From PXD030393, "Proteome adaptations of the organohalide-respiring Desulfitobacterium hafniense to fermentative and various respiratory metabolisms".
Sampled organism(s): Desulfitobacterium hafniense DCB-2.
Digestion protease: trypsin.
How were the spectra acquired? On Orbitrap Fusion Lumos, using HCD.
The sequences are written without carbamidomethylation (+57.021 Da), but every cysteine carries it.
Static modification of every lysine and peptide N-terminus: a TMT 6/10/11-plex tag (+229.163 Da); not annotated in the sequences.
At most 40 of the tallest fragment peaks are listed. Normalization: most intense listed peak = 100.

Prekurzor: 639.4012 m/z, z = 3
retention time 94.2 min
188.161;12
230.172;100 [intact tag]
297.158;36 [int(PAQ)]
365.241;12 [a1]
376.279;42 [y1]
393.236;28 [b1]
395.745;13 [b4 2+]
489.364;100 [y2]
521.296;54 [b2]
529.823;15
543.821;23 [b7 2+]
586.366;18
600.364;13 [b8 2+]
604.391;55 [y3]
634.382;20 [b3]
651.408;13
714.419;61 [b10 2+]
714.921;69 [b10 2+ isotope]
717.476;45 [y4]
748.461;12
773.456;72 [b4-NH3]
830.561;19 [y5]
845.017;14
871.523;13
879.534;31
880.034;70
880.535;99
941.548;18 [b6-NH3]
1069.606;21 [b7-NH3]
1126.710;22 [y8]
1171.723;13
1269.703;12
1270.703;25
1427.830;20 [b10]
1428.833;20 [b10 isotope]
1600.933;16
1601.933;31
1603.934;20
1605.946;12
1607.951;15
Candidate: YQLRPAQIIDLK
Match probability: 0.99
Modified residues: only the fixed ones
Formula: C83[13C]8H152N20[15N]2O22
Theoretical neutral mass: 1915.1661 Da
Error: +8.2 ppm
Bond coverage: 9 of 11
Organism: Desulfitobacterium hafniense
Order taken from the database: P5-Q7